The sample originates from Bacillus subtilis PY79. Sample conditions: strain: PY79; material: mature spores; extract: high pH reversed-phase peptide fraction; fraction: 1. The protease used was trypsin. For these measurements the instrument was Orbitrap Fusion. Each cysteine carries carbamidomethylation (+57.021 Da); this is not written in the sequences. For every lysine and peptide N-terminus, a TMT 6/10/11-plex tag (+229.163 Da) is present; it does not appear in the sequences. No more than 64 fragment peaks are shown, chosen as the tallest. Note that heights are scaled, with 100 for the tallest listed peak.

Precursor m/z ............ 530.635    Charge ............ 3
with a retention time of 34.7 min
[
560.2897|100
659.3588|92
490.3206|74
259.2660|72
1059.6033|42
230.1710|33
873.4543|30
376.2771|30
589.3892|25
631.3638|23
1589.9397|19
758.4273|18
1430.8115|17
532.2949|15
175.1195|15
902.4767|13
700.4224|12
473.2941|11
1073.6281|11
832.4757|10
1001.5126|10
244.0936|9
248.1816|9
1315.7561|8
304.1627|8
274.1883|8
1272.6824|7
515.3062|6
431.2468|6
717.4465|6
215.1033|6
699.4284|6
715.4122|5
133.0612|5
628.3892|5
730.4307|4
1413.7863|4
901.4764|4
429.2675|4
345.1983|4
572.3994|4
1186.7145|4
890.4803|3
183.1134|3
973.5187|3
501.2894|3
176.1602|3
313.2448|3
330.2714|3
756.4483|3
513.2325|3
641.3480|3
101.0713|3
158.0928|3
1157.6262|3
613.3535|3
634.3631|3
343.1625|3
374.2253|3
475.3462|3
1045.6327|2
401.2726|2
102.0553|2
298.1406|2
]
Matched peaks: y(1) = 376.2771; y(2) = 490.3206; y(3) = 589.3892; y(4) = 717.4465; y(5) = 832.4757; b(2) = 374.2253; b(3) = 431.2468; b(4) = 560.2897; b(5) = 659.3588; b(6) = 758.4273; b(7) = 873.4543; b(8) = 1001.5126; y(2)-NH3 = 473.2941; y(4)-NH3 = 700.4224; b(5)-H2O = 641.3480; a(4) = 532.2949; a(5) = 631.3638; a(6) = 730.4307; a(8) = 973.5187; internal-VD = 215.1033; internal-DQ = 244.0936; internal-VDQ = 343.1625; Q immonium = 101.0713; E immonium = 102.0553; cleaved tag = 230.1710
Peptide candidates:
  GSGEVVDQVNK	0.99
PTMs: only the fixed ones
Theoretical neutral mass: 1588.8826 Da
Matched intensity: 62%
Cleavages seen: 9 of 10
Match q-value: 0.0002
Measured neutral mass: 1588.883 Da
Residues whose order the peaks leave open: G1-S2